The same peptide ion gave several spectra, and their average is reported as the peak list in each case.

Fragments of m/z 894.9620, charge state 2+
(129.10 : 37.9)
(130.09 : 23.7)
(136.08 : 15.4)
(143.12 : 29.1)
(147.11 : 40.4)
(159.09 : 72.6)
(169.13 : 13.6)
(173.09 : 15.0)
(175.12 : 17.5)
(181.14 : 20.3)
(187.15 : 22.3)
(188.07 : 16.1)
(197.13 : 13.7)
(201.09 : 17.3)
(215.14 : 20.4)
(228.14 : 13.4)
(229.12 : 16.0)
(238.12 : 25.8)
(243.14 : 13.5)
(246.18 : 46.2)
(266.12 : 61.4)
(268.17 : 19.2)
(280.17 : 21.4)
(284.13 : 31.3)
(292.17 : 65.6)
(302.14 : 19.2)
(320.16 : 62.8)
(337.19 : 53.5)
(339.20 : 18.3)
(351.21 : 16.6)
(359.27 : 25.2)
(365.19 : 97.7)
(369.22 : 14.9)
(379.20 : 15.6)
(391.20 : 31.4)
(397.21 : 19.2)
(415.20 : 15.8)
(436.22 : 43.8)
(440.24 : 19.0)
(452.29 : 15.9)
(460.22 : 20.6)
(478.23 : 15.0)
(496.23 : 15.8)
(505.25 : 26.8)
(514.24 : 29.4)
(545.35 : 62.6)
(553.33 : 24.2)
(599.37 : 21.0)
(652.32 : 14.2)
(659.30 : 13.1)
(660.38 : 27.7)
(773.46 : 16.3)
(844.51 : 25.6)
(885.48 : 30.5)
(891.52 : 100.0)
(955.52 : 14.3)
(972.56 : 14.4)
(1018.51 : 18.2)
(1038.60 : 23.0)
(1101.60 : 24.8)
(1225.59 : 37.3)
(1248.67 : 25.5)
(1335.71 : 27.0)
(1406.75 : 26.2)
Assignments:
* 147.11 = y1
* 246.18 = y2
* 359.27 = y3
* 545.35 = y4
* 660.38 = y5
* 773.46 = y6
* 844.51 = y7
* 972.56 = y8
* 1101.60 = y9
* 1248.67 = y10
* 1335.71 = y11
* 1406.75 = y12
* 284.13 = b2
* 129.10 = y1-H2O
* 130.09 = y1-NH3
* 266.12 = b2-H2O
* 365.19 = b3-H2O
* 436.22 = b4-H2O
* 268.17 = internal-PVA
* 415.20 = internal-LDW
* 159.09 = imm W
Plausible peptides: {"(+58.01)-QPVASFEQALDWLVK": "99%"}
PTMs: carboxymethylation on the N-terminus; Explained intensity: 42%

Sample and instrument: Taxon: Escherichia coli. Fragmentation method: HCD.